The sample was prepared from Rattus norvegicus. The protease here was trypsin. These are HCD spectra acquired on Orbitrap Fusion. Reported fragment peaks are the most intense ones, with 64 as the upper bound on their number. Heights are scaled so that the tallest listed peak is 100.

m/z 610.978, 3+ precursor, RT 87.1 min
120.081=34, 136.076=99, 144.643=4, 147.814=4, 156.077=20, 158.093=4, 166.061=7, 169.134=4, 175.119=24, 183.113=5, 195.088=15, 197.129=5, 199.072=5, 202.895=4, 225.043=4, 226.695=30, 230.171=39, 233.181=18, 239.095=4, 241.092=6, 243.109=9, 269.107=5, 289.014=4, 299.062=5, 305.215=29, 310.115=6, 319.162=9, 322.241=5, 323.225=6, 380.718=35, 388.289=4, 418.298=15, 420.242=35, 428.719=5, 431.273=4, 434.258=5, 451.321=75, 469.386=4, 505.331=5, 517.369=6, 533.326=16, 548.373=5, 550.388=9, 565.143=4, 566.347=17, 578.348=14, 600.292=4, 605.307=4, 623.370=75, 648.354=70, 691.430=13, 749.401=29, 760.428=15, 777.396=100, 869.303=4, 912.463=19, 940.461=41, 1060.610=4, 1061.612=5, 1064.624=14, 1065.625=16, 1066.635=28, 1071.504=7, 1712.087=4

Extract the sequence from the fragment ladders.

A precursor at m/z 610.978 with charge 3+ means a neutral mass of 1829.912 Da.

For the y series, read from the C-terminus and start from water plus a proton (19.018):
y1 451.321: +432.303 = K(+304.21)
y2 566.347: +115.026 = D
y3 623.370: +57.023 = G
y4 760.428: +137.058 = H
What is left from the last y ion to MH+: 1070.49 = a stretch that the mass alone does not identify

From a start of one proton (1.007), the b ions read from the N-terminal end:
b1 420.242: +419.235 = D with the terminal +304.21
b2 533.326: +113.084 = L/I
b3 648.354: +115.028 = D
b4 777.396: +129.042 = E
b5 940.461: +163.065 = Y
b6 1071.504: +131.043 = M

Calculated mass 1829.911 Da; matched peptide (+304.21)-DLDEYMHGDK(+304.21). The mass differences alone cannot distinguish L from I.

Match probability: 99%
Peaks accounted for:
451.32	y(1) +K(+304.21)
566.35	y(2) +D
623.37	y(3) +G
760.43	y(4) +H
380.72	y(4)²⁺
420.24	b(1) +(+304.21)-D
533.33	b(2) +L
648.35	b(3) +D
777.40	b(4) +E
940.46	b(5) +Y
1071.50	b(6) +M
505.33	a(2)
749.40	a(4)
912.46	a(5)
605.31	p-NH3³⁺
195.09	int. HG
269.11	int. MH
310.12	int. HGD
136.08	immonium Y
305.22	cleaved tag